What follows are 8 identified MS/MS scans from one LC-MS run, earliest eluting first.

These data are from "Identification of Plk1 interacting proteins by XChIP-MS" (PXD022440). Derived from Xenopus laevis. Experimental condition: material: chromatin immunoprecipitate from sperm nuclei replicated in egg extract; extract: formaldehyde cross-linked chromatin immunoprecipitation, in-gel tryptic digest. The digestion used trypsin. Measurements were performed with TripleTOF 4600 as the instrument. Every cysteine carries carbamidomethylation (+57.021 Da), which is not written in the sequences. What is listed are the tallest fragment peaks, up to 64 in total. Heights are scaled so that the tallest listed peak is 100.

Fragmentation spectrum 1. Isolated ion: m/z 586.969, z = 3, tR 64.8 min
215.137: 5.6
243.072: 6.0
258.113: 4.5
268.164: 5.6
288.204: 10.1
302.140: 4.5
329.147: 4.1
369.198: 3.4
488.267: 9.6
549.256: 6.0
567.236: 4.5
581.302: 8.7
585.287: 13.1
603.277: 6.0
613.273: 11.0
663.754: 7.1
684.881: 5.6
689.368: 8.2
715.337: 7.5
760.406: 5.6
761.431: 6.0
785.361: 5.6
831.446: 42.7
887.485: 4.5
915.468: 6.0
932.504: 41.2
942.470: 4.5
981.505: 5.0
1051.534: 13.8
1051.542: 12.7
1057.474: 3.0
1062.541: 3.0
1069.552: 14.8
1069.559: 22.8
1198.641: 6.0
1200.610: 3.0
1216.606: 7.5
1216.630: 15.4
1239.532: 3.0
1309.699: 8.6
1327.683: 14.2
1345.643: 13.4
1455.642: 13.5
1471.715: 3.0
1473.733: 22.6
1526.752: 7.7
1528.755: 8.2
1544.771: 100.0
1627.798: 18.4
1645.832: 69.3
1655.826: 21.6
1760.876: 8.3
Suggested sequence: LTAEQFHTAASNAELR (99%)
Stretches of unproven order: E4-Q5, S11-E14, L15-R16
Annotation:
215.137: 5.6 ?
243.072: 6.0 ?
258.113: 4.5 int(EQ)
268.164: 5.6 b(3)-H2O
288.204: 10.1 y(2)
302.140: 4.5 int(TAE)
329.147: 4.1 ?
369.198: 3.4 ?
488.267: 9.6 ?
549.256: 6.0 ?
567.236: 4.5 ?
581.302: 8.7 prec-NH3^3+
585.287: 13.1 ?
603.277: 6.0 ?
613.273: 11.0 ?
663.754: 7.1 ?
684.881: 5.6 ?
689.368: 8.2 y(6)
715.337: 7.5 ?
760.406: 5.6 y(7)
761.431: 6.0 ?
785.361: 5.6 ?
831.446: 42.7 y(8)
887.485: 4.5 ?
915.468: 6.0 y(9)-NH3
932.504: 41.2 y(9)
942.470: 4.5 ?
981.505: 5.0 b(9)-H2O
1051.534: 13.8 y(10)-H2O
1051.542: 12.7 ?
1057.474: 3.0 ?
1062.541: 3.0 ?
1069.552: 14.8 y(10)
1069.559: 22.8 ?
1198.641: 6.0 ?
1200.610: 3.0 ?
1216.606: 7.5 y(11)
1216.630: 15.4 ?
1239.532: 3.0 ?
1309.699: 8.6 ?
1327.683: 14.2 ?
1345.643: 13.4 ?
1455.642: 13.5 ?
1471.715: 3.0 b(14)
1473.733: 22.6 y(13)
1526.752: 7.7 y(14)-H2O
1528.755: 8.2 ?
1544.771: 100.0 y(14)
1627.798: 18.4 y(15)-H2O
1645.832: 69.3 y(15)
1655.826: 21.6 ?
1760.876: 8.3 ?

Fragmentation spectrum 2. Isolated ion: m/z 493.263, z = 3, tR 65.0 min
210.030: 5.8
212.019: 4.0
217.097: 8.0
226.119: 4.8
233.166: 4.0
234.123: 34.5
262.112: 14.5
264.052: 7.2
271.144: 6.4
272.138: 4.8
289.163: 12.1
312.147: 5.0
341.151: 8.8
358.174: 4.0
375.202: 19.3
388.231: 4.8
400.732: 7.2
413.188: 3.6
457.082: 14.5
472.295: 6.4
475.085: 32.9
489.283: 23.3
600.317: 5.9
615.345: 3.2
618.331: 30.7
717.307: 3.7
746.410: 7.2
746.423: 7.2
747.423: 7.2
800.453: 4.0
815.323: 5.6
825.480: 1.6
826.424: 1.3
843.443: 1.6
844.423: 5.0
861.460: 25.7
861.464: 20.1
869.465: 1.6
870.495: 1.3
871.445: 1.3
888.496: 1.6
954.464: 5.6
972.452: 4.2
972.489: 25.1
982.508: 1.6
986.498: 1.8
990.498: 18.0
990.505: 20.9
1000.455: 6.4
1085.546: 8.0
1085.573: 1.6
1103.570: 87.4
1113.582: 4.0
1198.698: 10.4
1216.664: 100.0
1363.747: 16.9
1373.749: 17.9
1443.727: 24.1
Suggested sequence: NFLLEDKETVNR (99%)
Stretches of unproven order: N11-R12
Annotation:
210.030: 5.8 ?
212.019: 4.0 ?
217.097: 8.0 ?
226.119: 4.8 ?
233.166: 4.0 ?
234.123: 34.5 a(2)
262.112: 14.5 ?
264.052: 7.2 ?
271.144: 6.4 ?
272.138: 4.8 y(2)-NH3
289.163: 12.1 y(2)
312.147: 5.0 ?
341.151: 8.8 ?
358.174: 4.0 b(3)-NH3
375.202: 19.3 b(3)
388.231: 4.8 y(3)
400.732: 7.2 ?
413.188: 3.6 ?
457.082: 14.5 ?
472.295: 6.4 ?
475.085: 32.9 ?
489.283: 23.3 y(4)
600.317: 5.9 y(5)-H2O
615.345: 3.2 ?
618.331: 30.7 y(5)
717.307: 3.7 ?
746.410: 7.2 y(6)
746.423: 7.2 ?
747.423: 7.2 ?
800.453: 4.0 ?
815.323: 5.6 ?
825.480: 1.6 ?
826.424: 1.3 ?
843.443: 1.6 y(7)-H2O
844.423: 5.0 y(7)-NH3
861.460: 25.7 y(7)
861.464: 20.1 ?
869.465: 1.6 ?
870.495: 1.3 ?
871.445: 1.3 ?
888.496: 1.6 ?
954.464: 5.6 ?
972.452: 4.2 b(8)-NH3
972.489: 25.1 y(8)-H2O
982.508: 1.6 ?
986.498: 1.8 ?
990.498: 18.0 y(8)
990.505: 20.9 ?
1000.455: 6.4 ?
1085.546: 8.0 y(9)-H2O
1085.573: 1.6 ?
1103.570: 87.4 y(9)
1113.582: 4.0 ?
1198.698: 10.4 ?
1216.664: 100.0 y(10)
1363.747: 16.9 y(11)
1373.749: 17.9 ?
1443.727: 24.1 ?

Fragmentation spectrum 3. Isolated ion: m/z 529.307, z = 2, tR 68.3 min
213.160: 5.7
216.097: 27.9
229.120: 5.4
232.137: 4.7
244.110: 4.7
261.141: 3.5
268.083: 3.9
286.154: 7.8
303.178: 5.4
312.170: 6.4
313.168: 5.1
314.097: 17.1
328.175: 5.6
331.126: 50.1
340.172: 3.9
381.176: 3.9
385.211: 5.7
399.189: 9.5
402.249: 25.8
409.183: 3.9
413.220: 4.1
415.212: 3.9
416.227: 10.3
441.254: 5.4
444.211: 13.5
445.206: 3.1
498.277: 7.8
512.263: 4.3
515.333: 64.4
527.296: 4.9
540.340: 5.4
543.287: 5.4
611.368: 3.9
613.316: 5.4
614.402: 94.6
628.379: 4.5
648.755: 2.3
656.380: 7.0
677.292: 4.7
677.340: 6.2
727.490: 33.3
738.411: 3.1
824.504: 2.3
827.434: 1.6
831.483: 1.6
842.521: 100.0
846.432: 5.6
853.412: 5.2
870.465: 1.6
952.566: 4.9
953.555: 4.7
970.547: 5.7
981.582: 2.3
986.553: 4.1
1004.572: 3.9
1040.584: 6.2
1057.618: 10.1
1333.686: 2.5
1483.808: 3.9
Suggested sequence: SQDIVIVAGR (99%)
Stretches of unproven order: S1-Q2, G9-R10
Annotation:
213.160: 5.7 int(IV)
216.097: 27.9 b(2)
229.120: 5.4 int(DI)
232.137: 4.7 y(2)
244.110: 4.7 ?
261.141: 3.5 ?
268.083: 3.9 ?
286.154: 7.8 y(3)-NH3
303.178: 5.4 y(3)
312.170: 6.4 ?
313.168: 5.1 ?
314.097: 17.1 b(3)-NH3
328.175: 5.6 ?
331.126: 50.1 b(3)
340.172: 3.9 ?
381.176: 3.9 ?
385.211: 5.7 ?
399.189: 9.5 ?
402.249: 25.8 y(4)
409.183: 3.9 ?
413.220: 4.1 ?
415.212: 3.9 ?
416.227: 10.3 ?
441.254: 5.4 ?
444.211: 13.5 b(4)
445.206: 3.1 ?
498.277: 7.8 ?
512.263: 4.3 ?
515.333: 64.4 y(5)
527.296: 4.9 ?
540.340: 5.4 ?
543.287: 5.4 b(5)
611.368: 3.9 ?
613.316: 5.4 ?
614.402: 94.6 y(6)
628.379: 4.5 ?
648.755: 2.3 ?
656.380: 7.0 ?
677.292: 4.7 ?
677.340: 6.2 ?
727.490: 33.3 y(7)
738.411: 3.1 b(7)-NH3
824.504: 2.3 y(8)-H2O
827.434: 1.6 ?
831.483: 1.6 ?
842.521: 100.0 y(8)
846.432: 5.6 ?
853.412: 5.2 ?
870.465: 1.6 ?
952.566: 4.9 y(9)-H2O
953.555: 4.7 y(9)-NH3
970.547: 5.7 ?
981.582: 2.3 ?
986.553: 4.1 ?
1004.572: 3.9 ?
1040.584: 6.2 ?
1057.618: 10.1 ?
1333.686: 2.5 ?
1483.808: 3.9 ?

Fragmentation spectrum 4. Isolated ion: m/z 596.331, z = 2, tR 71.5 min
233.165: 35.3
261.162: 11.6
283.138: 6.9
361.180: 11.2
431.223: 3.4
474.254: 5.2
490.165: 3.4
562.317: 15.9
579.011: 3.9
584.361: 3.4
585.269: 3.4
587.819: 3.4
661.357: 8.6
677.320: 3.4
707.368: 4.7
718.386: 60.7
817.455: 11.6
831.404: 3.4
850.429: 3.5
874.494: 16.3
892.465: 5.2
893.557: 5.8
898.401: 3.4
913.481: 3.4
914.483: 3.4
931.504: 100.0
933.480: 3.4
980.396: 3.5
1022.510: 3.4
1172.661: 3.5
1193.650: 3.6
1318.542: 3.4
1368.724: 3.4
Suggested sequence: FIGGVGVNSSVR (90%)
Stretches of unproven order: F1-I2, V7-R12
Annotation:
233.165: 35.3 a(2)
261.162: 11.6 b(2)
283.138: 6.9 ?
361.180: 11.2 ?
431.223: 3.4 y(4)-NH3
474.254: 5.2 ?
490.165: 3.4 ?
562.317: 15.9 ?
579.011: 3.9 ?
584.361: 3.4 ?
585.269: 3.4 ?
587.819: 3.4 prec-NH3^2+
661.357: 8.6 y(6)
677.320: 3.4 ?
707.368: 4.7 ?
718.386: 60.7 y(7)
817.455: 11.6 y(8)
831.404: 3.4 ?
850.429: 3.5 ?
874.494: 16.3 ?
892.465: 5.2 ?
893.557: 5.8 ?
898.401: 3.4 ?
913.481: 3.4 y(10)-H2O
914.483: 3.4 y(10)-NH3
931.504: 100.0 y(10)
933.480: 3.4 ?
980.396: 3.5 ?
1022.510: 3.4 ?
1172.661: 3.5 ?
1193.650: 3.6 ?
1318.542: 3.4 ?
1368.724: 3.4 ?

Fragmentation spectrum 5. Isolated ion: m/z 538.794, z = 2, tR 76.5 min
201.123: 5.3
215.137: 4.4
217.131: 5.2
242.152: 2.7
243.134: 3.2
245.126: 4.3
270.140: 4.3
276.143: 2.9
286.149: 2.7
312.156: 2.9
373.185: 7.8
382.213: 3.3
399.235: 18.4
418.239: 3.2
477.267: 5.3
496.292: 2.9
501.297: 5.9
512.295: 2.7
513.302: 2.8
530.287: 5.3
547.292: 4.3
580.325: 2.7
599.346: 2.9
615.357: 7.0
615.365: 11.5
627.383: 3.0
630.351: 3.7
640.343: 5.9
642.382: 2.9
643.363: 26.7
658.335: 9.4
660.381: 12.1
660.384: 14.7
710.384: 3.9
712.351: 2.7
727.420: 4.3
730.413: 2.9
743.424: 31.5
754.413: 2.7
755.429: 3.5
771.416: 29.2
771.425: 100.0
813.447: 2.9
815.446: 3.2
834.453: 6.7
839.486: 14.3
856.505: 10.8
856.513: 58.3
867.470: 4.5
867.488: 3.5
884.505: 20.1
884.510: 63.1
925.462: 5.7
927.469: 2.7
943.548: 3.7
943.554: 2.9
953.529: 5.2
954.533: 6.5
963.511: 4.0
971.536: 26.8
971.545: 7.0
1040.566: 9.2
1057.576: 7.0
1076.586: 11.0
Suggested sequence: LERPFQLSS (99%)
Stretches of unproven order: none
Annotation:
201.123: 5.3 ?
215.137: 4.4 a(2)
217.131: 5.2 ?
242.152: 2.7 ?
243.134: 3.2 b(2)
245.126: 4.3 ?
270.140: 4.3 ?
276.143: 2.9 ?
286.149: 2.7 ?
312.156: 2.9 ?
373.185: 7.8 ?
382.213: 3.3 b(3)-NH3
399.235: 18.4 b(3)
418.239: 3.2 ?
477.267: 5.3 b(8)-H2O^2+
496.292: 2.9 b(4)
501.297: 5.9 ?
512.295: 2.7 ?
513.302: 2.8 ?
530.287: 5.3 prec-NH3^2+
547.292: 4.3 ?
580.325: 2.7 ?
599.346: 2.9 ?
615.357: 7.0 ?
615.365: 11.5 a(5)
627.383: 3.0 ?
630.351: 3.7 ?
640.343: 5.9 ?
642.382: 2.9 ?
643.363: 26.7 b(5)
658.335: 9.4 ?
660.381: 12.1 ?
660.384: 14.7 ?
710.384: 3.9 ?
712.351: 2.7 ?
727.420: 4.3 ?
730.413: 2.9 ?
743.424: 31.5 a(6)
754.413: 2.7 ?
755.429: 3.5 ?
771.416: 29.2 b(6)
771.425: 100.0 ?
813.447: 2.9 ?
815.446: 3.2 ?
834.453: 6.7 y(7)
839.486: 14.3 ?
856.505: 10.8 ?
856.513: 58.3 a(7)
867.470: 4.5 b(7)-NH3
867.488: 3.5 ?
884.505: 20.1 b(7)
884.510: 63.1 ?
925.462: 5.7 ?
927.469: 2.7 ?
943.548: 3.7 a(8)
943.554: 2.9 ?
953.529: 5.2 b(8)-H2O
954.533: 6.5 ?
963.511: 4.0 y(8)
971.536: 26.8 b(8)
971.545: 7.0 ?
1040.566: 9.2 ?
1057.576: 7.0 ?
1076.586: 11.0 prec

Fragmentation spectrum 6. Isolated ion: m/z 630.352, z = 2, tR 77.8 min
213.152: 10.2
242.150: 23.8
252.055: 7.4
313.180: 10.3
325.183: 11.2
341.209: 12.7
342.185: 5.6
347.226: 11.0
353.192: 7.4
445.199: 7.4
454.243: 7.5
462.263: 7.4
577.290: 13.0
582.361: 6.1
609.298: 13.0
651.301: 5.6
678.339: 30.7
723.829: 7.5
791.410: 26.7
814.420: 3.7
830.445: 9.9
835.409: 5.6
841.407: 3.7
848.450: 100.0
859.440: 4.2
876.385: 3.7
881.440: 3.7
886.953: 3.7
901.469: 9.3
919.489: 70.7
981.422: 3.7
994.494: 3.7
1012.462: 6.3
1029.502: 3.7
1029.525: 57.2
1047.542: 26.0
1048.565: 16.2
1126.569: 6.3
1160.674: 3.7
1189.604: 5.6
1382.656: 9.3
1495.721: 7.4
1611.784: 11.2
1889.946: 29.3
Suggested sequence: VLQAGLTDDLSK (99%)
Stretches of unproven order: V1-L2, L10-K12
Annotation:
213.152: 10.2 ?
242.150: 23.8 ?
252.055: 7.4 ?
313.180: 10.3 ?
325.183: 11.2 ?
341.209: 12.7 ?
342.185: 5.6 ?
347.226: 11.0 y(3)
353.192: 7.4 ?
445.199: 7.4 int(LTDD)
454.243: 7.5 ?
462.263: 7.4 y(4)
577.290: 13.0 y(5)
582.361: 6.1 b(6)
609.298: 13.0 ?
651.301: 5.6 ?
678.339: 30.7 y(6)
723.829: 7.5 ?
791.410: 26.7 y(7)
814.420: 3.7 ?
830.445: 9.9 y(8)-H2O
835.409: 5.6 ?
841.407: 3.7 ?
848.450: 100.0 y(8)
859.440: 4.2 ?
876.385: 3.7 ?
881.440: 3.7 ?
886.953: 3.7 ?
901.469: 9.3 y(9)-H2O
919.489: 70.7 y(9)
981.422: 3.7 ?
994.494: 3.7 ?
1012.462: 6.3 ?
1029.502: 3.7 ?
1029.525: 57.2 y(10)-H2O
1047.542: 26.0 y(10)
1048.565: 16.2 ?
1126.569: 6.3 ?
1160.674: 3.7 ?
1189.604: 5.6 ?
1382.656: 9.3 ?
1495.721: 7.4 ?
1611.784: 11.2 ?
1889.946: 29.3 ?

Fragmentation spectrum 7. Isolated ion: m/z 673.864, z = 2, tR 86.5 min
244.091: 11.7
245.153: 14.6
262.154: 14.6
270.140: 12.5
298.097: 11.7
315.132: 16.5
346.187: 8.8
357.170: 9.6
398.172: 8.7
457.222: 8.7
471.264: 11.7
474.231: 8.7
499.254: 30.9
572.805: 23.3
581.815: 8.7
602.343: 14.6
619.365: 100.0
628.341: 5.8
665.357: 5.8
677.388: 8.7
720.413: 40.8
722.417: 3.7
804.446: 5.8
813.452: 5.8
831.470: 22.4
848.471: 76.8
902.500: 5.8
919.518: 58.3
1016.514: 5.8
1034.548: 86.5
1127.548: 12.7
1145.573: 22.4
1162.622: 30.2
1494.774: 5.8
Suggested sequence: ALQDAQTPFLSR (90%)
Stretches of unproven order: A1-Q3, P8-L10, S11-R12
Annotation:
244.091: 11.7 ?
245.153: 14.6 ?
262.154: 14.6 y(2)
270.140: 12.5 ?
298.097: 11.7 ?
315.132: 16.5 int(QDA)
346.187: 8.8 ?
357.170: 9.6 ?
398.172: 8.7 ?
457.222: 8.7 ?
471.264: 11.7 a(5)
474.231: 8.7 ?
499.254: 30.9 b(5)
572.805: 23.3 y(10)-H2O^2+
581.815: 8.7 ?
602.343: 14.6 y(5)-NH3
619.365: 100.0 y(5)
628.341: 5.8 ?
665.357: 5.8 prec-NH3^2+
677.388: 8.7 ?
720.413: 40.8 y(6)
722.417: 3.7 ?
804.446: 5.8 ?
813.452: 5.8 ?
831.470: 22.4 ?
848.471: 76.8 y(7)
902.500: 5.8 ?
919.518: 58.3 y(8)
1016.514: 5.8 y(9)-H2O
1034.548: 86.5 y(9)
1127.548: 12.7 ?
1145.573: 22.4 y(10)-NH3
1162.622: 30.2 ?
1494.774: 5.8 ?

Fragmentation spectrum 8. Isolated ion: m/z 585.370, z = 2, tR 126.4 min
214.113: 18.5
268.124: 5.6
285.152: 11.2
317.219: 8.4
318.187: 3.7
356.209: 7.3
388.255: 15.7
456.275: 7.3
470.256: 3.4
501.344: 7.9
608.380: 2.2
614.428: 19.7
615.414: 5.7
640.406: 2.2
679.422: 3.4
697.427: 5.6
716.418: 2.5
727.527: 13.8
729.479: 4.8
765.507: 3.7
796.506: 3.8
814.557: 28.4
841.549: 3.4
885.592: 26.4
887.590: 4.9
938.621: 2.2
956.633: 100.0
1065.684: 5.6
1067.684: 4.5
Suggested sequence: NVAASLLLAGLK (90%)
Stretches of unproven order: N1-A3, A4-L6, G10-K12
Annotation:
214.113: 18.5 ?
268.124: 5.6 ?
285.152: 11.2 b(3)
317.219: 8.4 y(3)
318.187: 3.7 ?
356.209: 7.3 ?
388.255: 15.7 y(4)
456.275: 7.3 ?
470.256: 3.4 ?
501.344: 7.9 y(5)
608.380: 2.2 ?
614.428: 19.7 y(6)
615.414: 5.7 ?
640.406: 2.2 ?
679.422: 3.4 ?
697.427: 5.6 ?
716.418: 2.5 ?
727.527: 13.8 ?
729.479: 4.8 ?
765.507: 3.7 ?
796.506: 3.8 ?
814.557: 28.4 ?
841.549: 3.4 ?
885.592: 26.4 y(9)
887.590: 4.9 ?
938.621: 2.2 y(10)-H2O
956.633: 100.0 ?
1065.684: 5.6 ?
1067.684: 4.5 ?